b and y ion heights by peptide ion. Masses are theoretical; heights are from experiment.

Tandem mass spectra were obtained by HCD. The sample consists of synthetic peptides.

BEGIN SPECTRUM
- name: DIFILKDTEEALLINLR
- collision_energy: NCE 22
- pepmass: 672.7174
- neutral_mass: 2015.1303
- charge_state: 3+
|| m/z || relative abundance || assignment ||
|| 175.119 || 0.06 || y1 ||
|| 229.118 || 0.11 || b2 ||
|| 371.253 || 0.11 || y6^2+ ||
|| 376.187 || 0.17 || b3 ||
|| 402.246 || 0.22 || y3 ||
|| 406.771 || 0.06 || y7^2+ ||
|| 489.271 || 0.06 || b4 ||
|| 515.330 || 1.00 || y4 ||
|| 602.355 || 0.06 || b5 ||
|| 602.808 || 0.33 || b10^2+ ||
|| 628.414 || 0.78 || y5 ||
|| 638.327 || 0.67 || b11^2+ ||
|| 694.869 || 0.44 || b12^2+ ||
|| 741.498 || 0.28 || y6 ||
|| 751.411 || 0.22 || b13^2+ ||
|| 764.441 || 0.22 || y13^2+ ||
|| 812.535 || 0.11 || y7 ||
|| 820.983 || 0.11 || y14^2+ ||
|| 894.517 || 0.33 || y15^2+ ||
|| 1275.647 || 0.17 || b11 ||
|| 1388.731 || 0.06 || b12 ||
END SPECTRUM

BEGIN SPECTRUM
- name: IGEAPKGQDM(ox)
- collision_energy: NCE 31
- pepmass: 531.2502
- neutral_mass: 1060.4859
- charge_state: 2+
|| m/z || relative abundance || assignment ||
|| 166.053 || 0.16 || y1 ||
|| 171.113 || 0.39 || b2 ||
|| 281.080 || 0.15 || y2 ||
|| 300.155 || 0.34 || b3 ||
|| 346.158 || 0.12 || y6^2+ ||
|| 371.193 || 0.16 || b4 ||
|| 381.676 || 0.02 || y7^2+ ||
|| 409.139 || 0.01 || y3 ||
|| 448.727 || 0.03 || b9^2+ ||
|| 466.160 || 0.06 || y4 ||
|| 474.708 || 0.02 || y9^2+ ||
|| 594.255 || 0.05 || y5 ||
|| 653.362 || 0.02 || b7 ||
|| 691.308 || 1.00 || y6 ||
|| 762.345 || 0.36 || y7 ||
|| 781.420 || 0.08 || b8 ||
|| 891.388 || 0.15 || y8 ||
|| 896.447 || 0.12 || b9 ||
|| 948.409 || 0.62 || y9 ||
END SPECTRUM

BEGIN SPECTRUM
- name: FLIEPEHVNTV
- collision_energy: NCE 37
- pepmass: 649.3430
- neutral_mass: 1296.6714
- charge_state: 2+
|| m/z || relative abundance || assignment ||
|| 110.071 || 0.34 || imm(H) ||
|| 118.086 || 0.03 || y1 ||
|| 219.134 || 0.10 || y2 ||
|| 261.160 || 1.00 || b2 ||
|| 374.244 || 0.05 || b3 ||
|| 398.203 || 0.01 || y7^2+ ||
|| 432.245 || 0.01 || y4 ||
|| 503.286 || 0.03 || b4 ||
|| 569.304 || 0.28 || y5 ||
|| 698.347 || 0.04 || y6 ||
|| 795.400 || 0.39 || y7 ||
|| 866.441 || 0.02 || b7 ||
|| 924.442 || 0.07 || y8 ||
|| 1037.526 || 0.08 || y9 ||
END SPECTRUM

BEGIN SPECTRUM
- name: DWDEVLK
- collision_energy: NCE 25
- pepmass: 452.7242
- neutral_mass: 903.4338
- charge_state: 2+
|| m/z || relative abundance || assignment ||
|| 147.113 || 0.11 || y1 ||
|| 260.197 || 0.10 || y2 ||
|| 302.114 || 0.19 || b2 ||
|| 359.265 || 0.04 || y3 ||
|| 395.211 || 0.04 || y6^2+ ||
|| 417.140 || 0.03 || b3 ||
|| 488.308 || 0.09 || y4 ||
|| 546.183 || 0.03 || b4 ||
|| 603.335 || 1.00 || y5 ||
|| 645.251 || 0.02 || b5 ||
|| 789.414 || 0.02 || y6 ||
END SPECTRUM

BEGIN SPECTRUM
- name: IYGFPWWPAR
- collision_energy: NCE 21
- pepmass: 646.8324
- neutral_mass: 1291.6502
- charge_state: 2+
|| m/z || relative abundance || assignment ||
|| 175.119 || 0.01 || y1 ||
|| 277.155 || 0.24 || b2 ||
|| 334.176 || 0.21 || b3 ||
|| 343.209 || 0.15 || y3 ||
|| 406.714 || 0.16 || y6^2+ ||
|| 480.248 || 0.04 || y7^2+ ||
|| 481.245 || 0.23 || b4 ||
|| 508.759 || 0.01 || y8^2+ ||
|| 529.288 || 0.05 || y4 ||
|| 578.297 || 0.02 || b5 ||
|| 590.290 || 0.07 || y9^2+ ||
|| 715.367 || 0.04 || y5 ||
|| 764.377 || 0.02 || b6 ||
|| 812.420 || 1.00 || y6 ||
|| 950.456 || 0.06 || b7 ||
|| 959.489 || 0.04 || y7 ||
|| 1016.510 || 0.42 || y8 ||
|| 1179.573 || 0.07 || y9 ||
END SPECTRUM

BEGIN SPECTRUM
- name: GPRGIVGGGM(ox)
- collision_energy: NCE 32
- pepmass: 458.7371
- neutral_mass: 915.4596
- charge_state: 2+
|| m/z || relative abundance || assignment ||
|| 166.053 || 1.00 || y1 ||
|| 223.075 || 0.57 || y2 ||
|| 280.096 || 0.17 || y3 ||
|| 311.183 || 0.09 || b3 ||
|| 337.118 || 0.20 || y4 ||
|| 368.204 || 0.06 || b4 ||
|| 436.186 || 0.06 || y5 ||
|| 481.288 || 0.25 || b5 ||
|| 580.357 || 0.52 || b6 ||
|| 637.378 || 0.35 || b7 ||
|| 694.399 || 0.51 || b8 ||
|| 751.421 || 0.63 || b9 ||
END SPECTRUM

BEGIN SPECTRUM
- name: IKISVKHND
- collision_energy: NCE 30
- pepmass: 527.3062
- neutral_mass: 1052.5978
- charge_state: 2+
|| m/z || relative abundance || assignment ||
|| 242.186 || 0.38 || b2 ||
|| 248.088 || 0.10 || y2 ||
|| 355.270 || 0.20 || b3 ||
|| 385.147 || 0.34 || y3 ||
|| 406.717 || 0.10 || y7^2+ ||
|| 460.787 || 0.09 || b8^2+ ||
|| 470.764 || 0.67 || y8^2+ ||
|| 513.242 || 0.14 || y4 ||
|| 612.310 || 0.08 || y5 ||
|| 669.466 || 0.04 || b6 ||
|| 699.342 || 0.50 || y6 ||
|| 806.525 || 0.03 || b7 ||
|| 812.426 || 1.00 || y7 ||
|| 940.521 || 0.05 || y8 ||
END SPECTRUM

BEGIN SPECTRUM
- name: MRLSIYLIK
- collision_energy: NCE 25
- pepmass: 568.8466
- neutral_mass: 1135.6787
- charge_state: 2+
|| m/z || relative abundance || assignment ||
|| 147.113 || 0.63 || y1 ||
|| 260.197 || 0.39 || y2 ||
|| 288.149 || 0.04 || b2 ||
|| 373.281 || 0.07 || y3 ||
|| 382.710 || 0.11 || b6^2+ ||
|| 439.252 || 0.19 || b7^2+ ||
|| 495.794 || 0.05 || b8^2+ ||
|| 536.344 || 0.04 || y4 ||
|| 601.349 || 0.10 || b5 ||
|| 736.460 || 0.01 || y6 ||
|| 764.412 || 0.36 || b6 ||
|| 849.544 || 0.05 || y7 ||
|| 877.496 || 1.00 || b7 ||
|| 990.581 || 0.76 || b8 ||
END SPECTRUM

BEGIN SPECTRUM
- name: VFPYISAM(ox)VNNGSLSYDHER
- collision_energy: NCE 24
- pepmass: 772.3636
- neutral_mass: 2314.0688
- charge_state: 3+
|| m/z || relative abundance || assignment ||
|| 247.144 || 0.26 || b2 ||
|| 344.197 || 0.02 || b3 ||
|| 403.675 || 0.04 || y6^2+ ||
|| 460.217 || 0.02 || y7^2+ ||
|| 532.244 || 0.04 || y9^2+ ||
|| 556.247 || 0.04 || y4 ||
|| 646.287 || 0.04 || y11^2+ ||
|| 695.821 || 0.04 || y12^2+ ||
|| 719.311 || 0.02 || y5 ||
|| 769.339 || 0.04 || y13^2+ ||
|| 804.857 || 0.13 || y14^2+ ||
|| 806.343 || 0.15 || y6 ||
|| 848.373 || 0.41 || y15^2+ ||
|| 904.915 || 0.41 || y16^2+ ||
|| 919.427 || 0.07 || y7 ||
|| 986.447 || 0.15 || y17^2+ ||
|| 1034.973 || 1.00 || y18^2+ ||
|| 1063.480 || 0.07 || y9 ||
|| 1291.566 || 0.04 || y11 ||
END SPECTRUM

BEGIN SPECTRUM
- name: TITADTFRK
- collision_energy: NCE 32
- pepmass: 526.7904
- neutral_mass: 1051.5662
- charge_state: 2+
|| m/z || relative abundance || assignment ||
|| 147.113 || 0.02 || y1 ||
|| 215.139 || 0.29 || b2 ||
|| 316.187 || 0.06 || b3 ||
|| 333.682 || 0.02 || y5^2+ ||
|| 369.201 || 0.04 || y6^2+ ||
|| 419.725 || 0.26 || y7^2+ ||
|| 450.282 || 0.02 || y3 ||
|| 476.267 || 0.04 || y8^2+ ||
|| 551.330 || 0.16 || y4 ||
|| 666.357 || 0.19 || y5 ||
|| 737.394 || 0.22 || y6 ||
|| 838.442 || 1.00 || y7 ||
END SPECTRUM

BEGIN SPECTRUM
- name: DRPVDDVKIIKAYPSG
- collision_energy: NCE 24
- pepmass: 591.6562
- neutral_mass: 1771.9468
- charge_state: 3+
|| m/z || relative abundance || assignment ||
|| 163.071 || 0.01 || y2 ||
|| 260.124 || 0.39 || y3 ||
|| 272.135 || 0.03 || b2 ||
|| 349.659 || 0.02 || b6^2+ ||
|| 423.187 || 0.06 || y4 ||
|| 424.747 || 0.03 || y8^2+ ||
|| 463.241 || 0.03 || b8^2+ ||
|| 488.795 || 0.20 || y9^2+ ||
|| 494.225 || 0.01 || y5 ||
|| 519.783 || 0.19 || b9^2+ ||
|| 538.329 || 1.00 || y10^2+ ||
|| 576.325 || 0.07 || b10^2+ ||
|| 583.283 || 0.18 || b5 ||
|| 595.843 || 0.14 || y11^2+ ||
|| 622.320 || 0.08 || y6 ||
|| 640.372 || 0.03 || b11^2+ ||
|| 675.891 || 0.08 || b12^2+ ||
|| 698.310 || 0.86 || b6 ||
|| 735.404 || 0.21 || y7 ||
|| 751.417 || 0.04 || y14^2+ ||
|| 757.422 || 0.39 || b13^2+ ||
|| 797.379 || 0.31 || b7 ||
|| 848.488 || 0.25 || y8 ||
|| 925.474 || 0.05 || b8 ||
|| 976.583 || 0.03 || y9 ||
END SPECTRUM

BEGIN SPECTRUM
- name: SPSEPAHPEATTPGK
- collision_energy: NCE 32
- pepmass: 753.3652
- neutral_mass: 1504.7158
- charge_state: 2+
|| m/z || relative abundance || assignment ||
|| 147.113 || 0.18 || y1 ||
|| 185.092 || 0.15 || b2 ||
|| 204.134 || 0.17 || y2 ||
|| 272.124 || 0.17 || b3 ||
|| 301.187 || 1.00 || y3 ||
|| 401.167 || 0.24 || b4 ||
|| 402.235 || 0.08 || y4 ||
|| 469.241 || 0.09 || y9^2+ ||
|| 553.285 || 0.29 || y11^2+ ||
|| 569.257 || 0.04 || b6 ||
|| 574.320 || 0.04 || y6 ||
|| 661.323 || 0.16 || y13^2+ ||
|| 703.362 || 0.04 || y7 ||
|| 706.315 || 0.23 || b7 ||
|| 709.849 || 0.08 || y14^2+ ||
|| 800.415 || 0.54 || y8 ||
|| 937.474 || 0.12 || y9 ||
|| 1003.448 || 0.08 || b10 ||
|| 1104.496 || 0.09 || b11 ||
|| 1105.564 || 0.59 || y11 ||
|| 1205.543 || 0.19 || b12 ||
|| 1321.638 || 0.10 || y13 ||
|| 1359.618 || 0.06 || b14 ||
END SPECTRUM

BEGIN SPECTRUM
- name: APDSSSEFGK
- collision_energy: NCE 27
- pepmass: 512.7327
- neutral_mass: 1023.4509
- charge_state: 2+
|| m/z || relative abundance || assignment ||
|| 147.113 || 0.01 || y1 ||
|| 169.097 || 0.07 || b2 ||
|| 204.134 || 0.03 || y2 ||
|| 284.124 || 0.04 || b3 ||
|| 351.203 || 0.05 || y3 ||
|| 371.156 || 0.02 || b4 ||
|| 477.214 || 1.00 || y9^2+ ||
|| 567.277 || 0.03 || y5 ||
|| 654.309 || 0.06 || y6 ||
|| 741.341 || 0.12 || y7 ||
|| 856.368 || 0.29 || y8 ||
|| 953.421 || 0.04 || y9 ||
END SPECTRUM